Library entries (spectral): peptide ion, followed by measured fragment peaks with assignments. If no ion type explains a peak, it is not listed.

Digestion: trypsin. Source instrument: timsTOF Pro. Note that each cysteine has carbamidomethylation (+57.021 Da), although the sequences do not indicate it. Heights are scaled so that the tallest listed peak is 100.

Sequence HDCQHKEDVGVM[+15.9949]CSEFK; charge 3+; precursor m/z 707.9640
525.707;16 <b8++> | 536.737;3 <y9++> | 541.178;8 <b4> |
594.742;9 <b10-H2O++> | 650.249;3 <y11-NH3++> | 652.274;4 <y5-H2O> |
653.265;3 <y5-NH3> | 678.235;7 <b5> | 718.297;3 <b12-NH3++> |
726.791;8 <b12++> | 806.335;32 <b6> | 817.316;8 <y6> |
852.392;6 <y7-CH4SO> | 973.411;5 <y8> | 992.903;9 <y16++> |
1072.491;5 <y9> | 1206.493;15 <b10> | 1305.561;12 <b11> |
1444.631;7 <y12> | 2121.869;100 <parent>
Est. probability: 99%

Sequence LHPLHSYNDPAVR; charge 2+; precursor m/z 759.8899
251.146;2 <b2> | 442.274;18 <y4> | 461.286;2 <b4> |
529.749;9 <y9++> | 530.259;2 <b9-H2O++> | 586.288;3 <y10++> |
598.341;3 <b5> | 625.825;2 <y11-H2O++> | 834.411;5 <y7> |
921.444;2 <y8> | 1058.494;3 <y9> | 1060.500;2 <b9-NH3> |
1077.511;10 <b9> | 1154.550;1 <y10-NH3> | 1268.637;77 <y11> |
1405.702;8 <y12> | 1518.776;100 <parent>
Est. probability: 99%

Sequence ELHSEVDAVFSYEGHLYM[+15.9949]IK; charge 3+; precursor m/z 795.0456
380.190;23 <b3> | 439.227;10 <y7++> | 467.225;15 <b4> |
570.293;28 <y4> | 578.254;15 <b5-H2O> | 667.340;14 <a6> |
695.341;15 <b6> | 702.336;47 <y11++> | 792.354;33 <b7-H2O> |
810.360;38 <b7> | 813.454;18 <y7-CH4SO> | 863.388;28 <b8-H2O> |
877.456;43 <y7> | 881.397;92 <b8> | 942.498;14 <y8-CH4SO> |
980.462;41 <b9> | 1006.499;13 <y8> | 1007.500;14 <y8 13C> |
1169.560;65 <y9> | 1256.602;66 <y10> | 1403.658;56 <y11> |
1688.792;32 <y14> | 1916.910;12 <y16> | 1986.925;11 <y17-NH3> |
2003.939;23 <y17> | 2122.978;38 <y18-H2O> | 2140.992;100 <y18> |
2383.115;90 <parent>
Est. probability: 99%

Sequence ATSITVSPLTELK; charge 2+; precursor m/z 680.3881
242.113;11 <b3-H2O> | 284.160;3 <int VSP> | 474.256;7 <b5> |
490.287;16 <y4> | 700.422;33 <y6> | 787.455;69 <y7> |
886.518;37 <y8> | 987.569;100 <y9> | 1100.661;16 <y10> |
1187.686;11 <y11>
Est. probability: 99%

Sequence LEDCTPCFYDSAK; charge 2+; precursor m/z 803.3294
243.129;4 <b2> | 276.063;2 <int DC> | 358.157;13 <b3> |
377.108;4 <int DCT> | 420.205;12 <y4> | 490.198;4 <a4> |
494.213;4 <y8++> | 518.191;16 <b4> | 544.747;4 <y9++> |
583.269;16 <y5> | 601.222;9 <b5-H2O> | 619.240;20 <b5> |
673.262;3 <y11-H2O++> | 683.250;10 <int PCFYD> | 730.340;5 <y6> |
794.328;7 <parent-H2O++> | 890.372;9 <y7> | 987.419;100 <y8> |
1088.469;27 <y9> | 1168.425;2 <b9-H2O> | 1248.492;11 <y10> |
1363.519;21 <y11> | 1492.573;7 <y12> | 1605.651;45 <parent>
Est. probability: 99%

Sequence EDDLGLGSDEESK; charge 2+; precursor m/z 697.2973
342.089;12 <b3-H2O> | 360.102;18 <b3> | 363.190;4 <y3> |
401.164;8 <int DDLG> | 432.698;5 <y8++> | 455.176;4 <b4-H2O> |
473.185;3 <b4> | 474.214;6 <y4-H2O> | 492.231;4 <y4> |
512.197;19 <b5-H2O> | 530.208;15 <b5> | 607.255;7 <y5> |
643.293;12 <b6> | 688.293;4 <parent-H2O++> | 694.288;23 <y6> |
733.294;16 <y7-H2O> | 751.307;100 <y7> | 864.390;38 <y8> |
903.407;5 <y9-H2O> | 921.411;98 <y9> | 1034.503;3 <y10> |
1149.525;13 <y11>
Est. probability: 99%